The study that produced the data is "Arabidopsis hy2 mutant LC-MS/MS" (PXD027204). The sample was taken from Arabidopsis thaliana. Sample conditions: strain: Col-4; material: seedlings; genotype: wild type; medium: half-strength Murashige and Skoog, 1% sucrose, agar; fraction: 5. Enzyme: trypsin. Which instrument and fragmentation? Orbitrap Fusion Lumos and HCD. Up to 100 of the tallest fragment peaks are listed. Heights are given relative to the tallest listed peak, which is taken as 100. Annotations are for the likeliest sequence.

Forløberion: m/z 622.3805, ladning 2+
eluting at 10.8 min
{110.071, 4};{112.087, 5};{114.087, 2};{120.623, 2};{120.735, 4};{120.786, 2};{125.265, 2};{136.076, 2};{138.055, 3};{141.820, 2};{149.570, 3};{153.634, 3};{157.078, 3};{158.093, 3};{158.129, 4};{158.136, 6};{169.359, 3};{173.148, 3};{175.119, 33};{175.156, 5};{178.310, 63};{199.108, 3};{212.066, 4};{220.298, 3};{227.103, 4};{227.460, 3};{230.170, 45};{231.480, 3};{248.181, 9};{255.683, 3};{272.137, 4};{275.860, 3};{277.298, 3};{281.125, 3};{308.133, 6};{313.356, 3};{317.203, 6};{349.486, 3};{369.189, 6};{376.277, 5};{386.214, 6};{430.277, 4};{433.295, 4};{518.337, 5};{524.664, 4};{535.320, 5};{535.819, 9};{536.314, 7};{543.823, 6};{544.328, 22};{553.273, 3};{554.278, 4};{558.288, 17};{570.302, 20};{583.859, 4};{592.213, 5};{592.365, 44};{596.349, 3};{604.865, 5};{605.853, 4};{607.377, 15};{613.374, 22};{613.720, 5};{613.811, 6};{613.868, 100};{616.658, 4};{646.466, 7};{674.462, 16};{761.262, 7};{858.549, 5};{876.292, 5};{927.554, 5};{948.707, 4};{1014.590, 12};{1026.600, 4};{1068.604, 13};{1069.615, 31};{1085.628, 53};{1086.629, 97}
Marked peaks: 175.119 (y1), 386.214 (y3), 570.302 (y5), 927.554 (y6), 317.203 (b1), 674.462 (b2), 858.549 (b4), 535.320 (b6²⁺), 158.093 (y1-NH3), 272.137 (y2-NH3), 369.189 (y3-NH3), 553.273 (y5-NH3), 646.466 (a2), 613.374 (precursor-H2O²⁺), 613.868 (precursor-NH3²⁺), 112.087 (imm(R-NH3)), 230.170 (intact tag)
Matches:
  (tmt)-SK(tmt)PSPNR	more likely than not
Measured neutral mass: 1242.746 Da